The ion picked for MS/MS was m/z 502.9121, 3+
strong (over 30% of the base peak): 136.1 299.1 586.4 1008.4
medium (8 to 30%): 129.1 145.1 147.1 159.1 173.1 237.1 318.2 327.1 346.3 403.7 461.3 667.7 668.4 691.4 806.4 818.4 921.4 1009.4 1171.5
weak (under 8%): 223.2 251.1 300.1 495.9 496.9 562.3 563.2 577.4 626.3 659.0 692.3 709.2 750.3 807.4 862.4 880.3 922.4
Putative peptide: ATYYSN(deam)DFRAGLK [98%]
Modifications: deamidation on N6
Chemical formula: C68H99N17O22
Monoisotopic mass: 1505.7151 Da
Intensity explained: 83%
Backbone bonds with an ion: 8 of 12
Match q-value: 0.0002
Neutral mass: 1505.714 Da
Fragment assignments:
129.1: y1-H2O
136.1: imm Y
145.1: a2
147.1: y1
159.1: y3(2+)
173.1: b2
299.1: y3-H2O
318.2: b3-H2O
346.3: y6(2+)
403.7: y7(2+)
461.3: y8(2+)
495.9: y9-H2O(2+)
496.9: prec-H2O(3+)
577.4: y10-H2O(2+)
586.4: y10(2+)
659.0: y11-H2O(2+)
667.7: y11(2+)
691.4: y6
692.3: y6 iso1
709.2: y12-H2O(2+)
806.4: y7
807.4: y7 iso1
921.4: y8
922.4: y8 iso1
1008.4: y9
1009.4: y9 iso1
1171.5: y10

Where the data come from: Proteolytic enzyme: trypsin. Setup: Orbitrap Fusion, HCD. Fragment masses are of low resolution, good to about 0.5 m/z.